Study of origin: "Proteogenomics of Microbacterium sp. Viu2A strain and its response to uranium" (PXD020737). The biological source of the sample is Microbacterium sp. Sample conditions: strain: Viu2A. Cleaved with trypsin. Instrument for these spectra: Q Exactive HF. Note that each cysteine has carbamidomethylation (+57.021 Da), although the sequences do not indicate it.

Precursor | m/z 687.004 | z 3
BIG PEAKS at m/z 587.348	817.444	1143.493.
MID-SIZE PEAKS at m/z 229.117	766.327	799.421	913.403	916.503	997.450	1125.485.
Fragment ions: 587.348 (y5) | 817.444 (y7 +ET) | 916.503 (y8 +V) | 766.327 (b7) | 913.403 (b8 +F) | 1143.493 (b10 +TE) | 799.421 (y7-H2O) | 1125.485 (b10-H2O) | 229.117 (int(EV))
Putative peptide: DVLHADDFTEVETPTLTR, highly likely
Formula: C89H139N23O33 | Calculated monoisotopic mass: 2057.9906 Da | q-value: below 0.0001 | Protein match: Aspartate--tRNA ligase (aspS, A0ACD4B8C9) | Stretches of unproven order: D1-D7, T9-E10, E12-T13, P14-R18